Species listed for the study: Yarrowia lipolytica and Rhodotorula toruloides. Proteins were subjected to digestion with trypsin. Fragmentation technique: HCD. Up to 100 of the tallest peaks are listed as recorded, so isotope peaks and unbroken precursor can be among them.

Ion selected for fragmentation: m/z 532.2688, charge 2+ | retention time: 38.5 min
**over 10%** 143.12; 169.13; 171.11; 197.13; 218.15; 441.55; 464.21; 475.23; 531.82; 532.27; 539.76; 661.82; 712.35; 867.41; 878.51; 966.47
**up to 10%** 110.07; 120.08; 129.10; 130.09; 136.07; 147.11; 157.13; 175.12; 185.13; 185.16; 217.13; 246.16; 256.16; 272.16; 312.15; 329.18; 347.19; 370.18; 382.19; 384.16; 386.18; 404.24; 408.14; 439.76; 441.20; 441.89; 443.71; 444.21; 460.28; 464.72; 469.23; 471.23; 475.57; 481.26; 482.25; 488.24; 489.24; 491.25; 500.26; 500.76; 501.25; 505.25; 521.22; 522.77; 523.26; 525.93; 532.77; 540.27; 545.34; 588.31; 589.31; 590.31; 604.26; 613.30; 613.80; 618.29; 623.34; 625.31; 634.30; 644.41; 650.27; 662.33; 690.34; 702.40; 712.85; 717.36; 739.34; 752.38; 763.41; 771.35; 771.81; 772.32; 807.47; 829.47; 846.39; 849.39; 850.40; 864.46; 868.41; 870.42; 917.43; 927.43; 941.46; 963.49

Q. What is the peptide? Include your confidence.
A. PVDEYLEAK [secure, 99%]

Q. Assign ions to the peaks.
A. 129.10 y1-H2O+ | 130.09 y1-NH3+ | 136.07 immonium Y | 147.11 y1+ | 169.13 a2+ | 197.13 b2+ | 218.15 y2+ | 312.15 b3+ | 329.18 y3-H2O+ | 347.19 y3+ | 408.14 internal DEY | 441.20 b4+ | 460.28 y4+ | 475.23 y8-NH3++ | 521.22 internal DEYL | 523.26 precursor-H2O++ | 604.26 b5+ | 623.34 y5+ | 752.38 y6+ | 846.39 b7+ | 849.39 y7-H2O+ | 867.41 y7+ | 868.41 y7+ isotope | 917.43 b8+ | 966.47 y8+

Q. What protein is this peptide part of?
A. 5-methyltetrahydropteroyltriglutamate--homocysteine S-methyltransferase (YALI1_E15659g, A0A1H6PTJ1, Yarrowia lipolytica), residues 141 to 149 (other genes whose proteins hold it: 1).

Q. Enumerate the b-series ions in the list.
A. b2, b3, b4, b5, b7 and b8.

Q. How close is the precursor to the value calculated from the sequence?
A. The m/z should be 532.2689 in theory, so the error is -0.3 ppm.

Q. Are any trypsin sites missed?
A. There are none.